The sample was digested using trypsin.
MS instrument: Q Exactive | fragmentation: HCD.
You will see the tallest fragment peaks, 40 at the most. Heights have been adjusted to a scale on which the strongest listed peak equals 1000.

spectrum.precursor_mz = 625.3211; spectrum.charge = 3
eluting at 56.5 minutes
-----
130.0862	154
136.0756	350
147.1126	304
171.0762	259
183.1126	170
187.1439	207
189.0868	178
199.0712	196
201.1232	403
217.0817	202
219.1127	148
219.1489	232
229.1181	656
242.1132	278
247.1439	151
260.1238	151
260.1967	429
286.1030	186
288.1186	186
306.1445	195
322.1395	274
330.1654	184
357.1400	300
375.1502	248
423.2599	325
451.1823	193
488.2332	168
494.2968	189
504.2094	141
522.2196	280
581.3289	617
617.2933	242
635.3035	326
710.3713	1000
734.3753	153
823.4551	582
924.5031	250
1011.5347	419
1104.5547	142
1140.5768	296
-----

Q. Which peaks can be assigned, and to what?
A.
m/z 147.1126: y1 +K
m/z 260.1967: y2 +I
m/z 423.2599: y3 +Y
m/z 494.2968: y4 +A
m/z 581.3289: y5 +S
m/z 710.3713: y6 +Q[+0.9840]
m/z 823.4551: y7 +L
m/z 924.5031: y8 +T
m/z 1011.5347: y9 +S
m/z 1140.5768: y10 +E
m/z 229.1181: b2 +ID
m/z 330.1654: b3 +T
m/z 488.2332: b5 +SA
m/z 635.3035: b6 +F
m/z 734.3753: b7 +V
m/z 130.0862: y1-NH3
m/z 617.2933: b6-H2O
m/z 201.1232: a2
m/z 171.0762: TS-H2O internal
m/z 189.0868: TS internal
m/z 199.0712: DT-H2O internal
m/z 217.0817: DT internal
m/z 219.1127: AF internal
m/z 219.1489: FV-CO internal
m/z 242.1132: TSA-H2O internal
m/z 247.1439: FV internal
m/z 260.1238: TSA internal
m/z 288.1186: Q[+0.9840]SA internal
m/z 306.1445: SAF internal
m/z 322.1395: SAY internal
m/z 375.1502: DTSA internal
m/z 451.1823: Q[+0.9840]SAY internal
m/z 136.0756: imm(Y)

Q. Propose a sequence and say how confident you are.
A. IDTSAFVESTLQ[+0.9840]SAYIK (99%)

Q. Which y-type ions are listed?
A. y1, y2, y3, y4, y5, y6, y7, y8, y9 and y10.